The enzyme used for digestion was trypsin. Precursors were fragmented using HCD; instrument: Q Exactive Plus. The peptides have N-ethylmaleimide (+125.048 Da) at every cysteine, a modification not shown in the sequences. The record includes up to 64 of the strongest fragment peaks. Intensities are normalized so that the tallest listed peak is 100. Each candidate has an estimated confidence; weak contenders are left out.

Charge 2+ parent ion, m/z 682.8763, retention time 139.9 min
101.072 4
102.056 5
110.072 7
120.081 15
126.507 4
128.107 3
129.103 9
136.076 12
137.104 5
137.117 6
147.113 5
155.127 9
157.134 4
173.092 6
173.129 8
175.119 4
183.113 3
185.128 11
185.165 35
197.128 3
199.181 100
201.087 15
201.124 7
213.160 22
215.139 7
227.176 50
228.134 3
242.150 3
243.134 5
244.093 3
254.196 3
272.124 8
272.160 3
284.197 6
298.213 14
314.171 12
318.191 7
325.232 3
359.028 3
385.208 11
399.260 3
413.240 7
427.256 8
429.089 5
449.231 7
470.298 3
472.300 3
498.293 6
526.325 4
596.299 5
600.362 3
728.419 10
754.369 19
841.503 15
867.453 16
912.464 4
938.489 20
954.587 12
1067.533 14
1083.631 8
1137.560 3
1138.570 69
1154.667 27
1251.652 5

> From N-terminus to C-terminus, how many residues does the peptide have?
The peptide is 12 residues long.

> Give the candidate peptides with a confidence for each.
1. IIAEALASFMYK(+8.01) | 99%

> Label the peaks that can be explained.
immonium E = 102.056 | immonium F = 120.081 | immonium Y = 136.076 | y1-H2O = 137.117 | y1 = 155.127 | internal-IA-CO = 157.134 | internal-AE-CO = 173.092 | internal-IA = 185.128 | a2 = 199.181 | internal-AE = 201.087 | b2 = 227.176 | internal-AEA = 272.124 | internal-LAS = 272.160 | b3 = 298.213 | internal-IAE = 314.171 | y2 = 318.191 | internal-IAEA = 385.208 | a4 = 399.260 | b4 = 427.256 | y3 = 449.231 | a5 = 470.298 | b5 = 498.293 | y4 = 596.299 | y6 = 754.369 | y7 = 867.453 | y8 = 938.489 | y9 = 1067.533 | y10 = 1138.570 | y11 = 1251.652

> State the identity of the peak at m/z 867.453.
Peak at m/z 867.453, assigned y7: the last 7 residues (LASFMYK), charge 1+.

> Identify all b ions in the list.
b2, b3, b4 and b5.

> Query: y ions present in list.
y1, y2, y3, y4, y6, y7, y8, y9, y10 and y11.